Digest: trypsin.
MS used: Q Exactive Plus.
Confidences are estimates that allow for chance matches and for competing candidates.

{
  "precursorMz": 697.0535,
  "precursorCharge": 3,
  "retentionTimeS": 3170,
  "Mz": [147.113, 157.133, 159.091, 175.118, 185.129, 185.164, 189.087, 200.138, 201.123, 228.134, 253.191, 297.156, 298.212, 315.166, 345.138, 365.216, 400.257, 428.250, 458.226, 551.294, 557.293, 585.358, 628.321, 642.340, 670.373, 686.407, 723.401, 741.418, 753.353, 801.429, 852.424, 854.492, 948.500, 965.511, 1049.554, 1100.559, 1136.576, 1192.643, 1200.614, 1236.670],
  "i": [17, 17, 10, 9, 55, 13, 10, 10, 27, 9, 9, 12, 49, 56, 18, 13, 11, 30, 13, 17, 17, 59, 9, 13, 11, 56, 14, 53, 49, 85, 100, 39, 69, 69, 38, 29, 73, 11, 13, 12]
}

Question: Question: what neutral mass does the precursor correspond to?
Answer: M = (m/z − 1.00728) × 3 = 2088.139 Da.

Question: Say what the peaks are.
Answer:
ion	m/z
y1	147.113
y5	585.358
y6	686.407
y7	801.429
y8	948.500
y9	1049.554
y10	1136.576
b2	185.129
b3	298.212
b8	741.418
b9	854.492
b8-H2O	723.401
a2	157.133
int(ST)	189.087
int(VT)	201.123
int(VTGG)	315.166
int(TGGE)	345.138

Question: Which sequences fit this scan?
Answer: LALVTGGEIVSTFDTPELVK [99%]

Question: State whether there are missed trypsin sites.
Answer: No site was missed.

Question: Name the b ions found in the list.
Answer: b2, b3, b8 and b9.

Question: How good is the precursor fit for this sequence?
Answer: The calculated m/z is 697.0524, so the error is +1.5 ppm.

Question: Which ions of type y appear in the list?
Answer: y1, y5, y6, y7, y8, y9 and y10.